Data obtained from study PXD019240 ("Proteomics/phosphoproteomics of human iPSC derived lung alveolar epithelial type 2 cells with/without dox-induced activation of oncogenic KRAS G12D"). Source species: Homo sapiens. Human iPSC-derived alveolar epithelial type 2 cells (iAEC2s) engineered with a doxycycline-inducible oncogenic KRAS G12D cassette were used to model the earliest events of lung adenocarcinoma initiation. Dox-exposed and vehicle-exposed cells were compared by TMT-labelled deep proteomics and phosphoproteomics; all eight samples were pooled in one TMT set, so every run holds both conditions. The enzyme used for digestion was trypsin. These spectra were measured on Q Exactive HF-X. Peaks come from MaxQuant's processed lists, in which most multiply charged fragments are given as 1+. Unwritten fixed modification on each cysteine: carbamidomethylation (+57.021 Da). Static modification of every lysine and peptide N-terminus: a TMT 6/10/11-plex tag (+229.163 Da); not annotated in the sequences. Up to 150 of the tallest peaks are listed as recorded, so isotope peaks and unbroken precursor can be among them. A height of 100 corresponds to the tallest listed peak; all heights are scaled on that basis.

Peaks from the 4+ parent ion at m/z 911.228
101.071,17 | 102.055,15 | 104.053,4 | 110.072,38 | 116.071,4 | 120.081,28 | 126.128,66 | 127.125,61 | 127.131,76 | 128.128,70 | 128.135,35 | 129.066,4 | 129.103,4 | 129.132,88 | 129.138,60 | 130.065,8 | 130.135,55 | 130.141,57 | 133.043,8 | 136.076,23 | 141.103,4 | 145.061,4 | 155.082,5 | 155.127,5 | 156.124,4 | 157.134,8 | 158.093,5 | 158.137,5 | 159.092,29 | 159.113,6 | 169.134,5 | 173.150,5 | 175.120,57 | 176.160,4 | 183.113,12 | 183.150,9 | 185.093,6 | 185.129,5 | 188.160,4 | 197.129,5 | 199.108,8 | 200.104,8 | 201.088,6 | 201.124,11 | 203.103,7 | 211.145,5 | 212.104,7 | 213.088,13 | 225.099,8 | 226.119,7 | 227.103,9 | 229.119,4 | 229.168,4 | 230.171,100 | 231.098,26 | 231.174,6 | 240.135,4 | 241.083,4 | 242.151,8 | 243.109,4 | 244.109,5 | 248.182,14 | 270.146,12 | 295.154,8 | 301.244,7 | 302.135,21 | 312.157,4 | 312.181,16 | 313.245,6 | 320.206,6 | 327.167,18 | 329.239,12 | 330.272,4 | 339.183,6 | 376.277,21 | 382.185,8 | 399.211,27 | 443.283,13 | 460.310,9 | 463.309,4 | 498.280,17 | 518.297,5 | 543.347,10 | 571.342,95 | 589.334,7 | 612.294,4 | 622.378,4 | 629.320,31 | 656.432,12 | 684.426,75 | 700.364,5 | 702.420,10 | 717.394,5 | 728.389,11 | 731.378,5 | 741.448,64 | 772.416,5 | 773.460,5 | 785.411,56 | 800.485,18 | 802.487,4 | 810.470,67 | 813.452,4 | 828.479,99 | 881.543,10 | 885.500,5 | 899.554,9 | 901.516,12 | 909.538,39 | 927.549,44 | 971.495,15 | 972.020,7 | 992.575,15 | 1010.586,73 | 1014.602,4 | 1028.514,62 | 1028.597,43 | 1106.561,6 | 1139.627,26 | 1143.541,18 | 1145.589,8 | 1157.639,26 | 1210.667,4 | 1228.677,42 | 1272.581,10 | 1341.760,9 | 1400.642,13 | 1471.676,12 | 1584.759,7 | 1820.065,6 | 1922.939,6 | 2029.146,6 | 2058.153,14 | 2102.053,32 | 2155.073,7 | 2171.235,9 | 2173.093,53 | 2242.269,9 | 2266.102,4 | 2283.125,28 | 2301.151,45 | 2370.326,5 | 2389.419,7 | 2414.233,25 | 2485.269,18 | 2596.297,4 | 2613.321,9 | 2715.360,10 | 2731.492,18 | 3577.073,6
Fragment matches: y1 = 175.120, y2 = 312.181, y3 = 399.211, y4 = 498.280, y5 = 629.320, y6 = 728.389, y7 = 785.411, y8 = 971.495, y9 = 1028.514, y10 = 1143.541, y11 = 1272.581, y12 = 1400.642, y13 = 1471.676, y14 = 1584.759, y16 = 2102.053, y17 = 2173.093, y18 = 2301.151, y19 = 2414.233, y20 = 2485.269, y22 = 2715.360, b1 = 329.239, b2 = 443.283, b3 = 571.342, b4 = 684.426, b5 = 741.448, b6 = 828.479, b7 = 927.549, b8 = 1028.597, b9 = 1157.639, b10 = 1228.677, b11 = 1341.760, b15 = 2058.153, b16 = 2171.235, b17 = 2242.269, b18 = 2370.326, y1-17 = 158.093, y2-17 = 295.154, y3-17 = 382.185, y5-17 = 612.294, y17-18 = 2155.073, y18-18 = 2283.125, b6-18 = 810.470, b7-18 = 909.538, b8-18 = 1010.586, b9-18 = 1139.627, b10-18 = 1210.667, a1 = 301.244, a3 = 543.347, a4 = 656.432, a6 = 800.485, a7 = 899.554, internal-GS = 145.061, internal-AI-28 = 157.134, internal-VT-18 = 183.113, internal-AI = 185.129, internal-QA = 200.104, internal-EA = 201.088, internal-VT = 201.124, internal-TE-28 = 203.103, internal-TE-18 = 213.088, internal-SH = 225.099, internal-TE = 231.098, internal-QI = 242.151, internal-NQ = 243.109, internal-GW = 244.109, internal-TEA = 302.135, internal-CK = 518.297, internal-ACK = 589.334, internal-ACKL = 702.420, internal-QACK = 717.394, imm Q = 101.071, imm E = 102.055, imm M = 104.053, imm H = 110.072, imm C(cam) = 133.043, imm W = 159.092, whole tag = 230.171, tag reporter = 126.128, tag reporter = 127.125, tag reporter = 127.131, tag reporter = 128.128, tag reporter = 128.135, tag reporter = 129.132, tag reporter = 129.138, tag reporter = 130.135, tag reporter = 130.141, whole tag 13C = 231.174
Best hit: VNQIGSVTEAIQACKLAQEN[+0.9840]GWGVMVSHR (confidence 99%)
Mods: deamidation on N20
Calculated monoisotopic mass: 3640.8860 Da
Measured neutral mass: 3640.883 Da
Residues the ladder does not order: C14-K15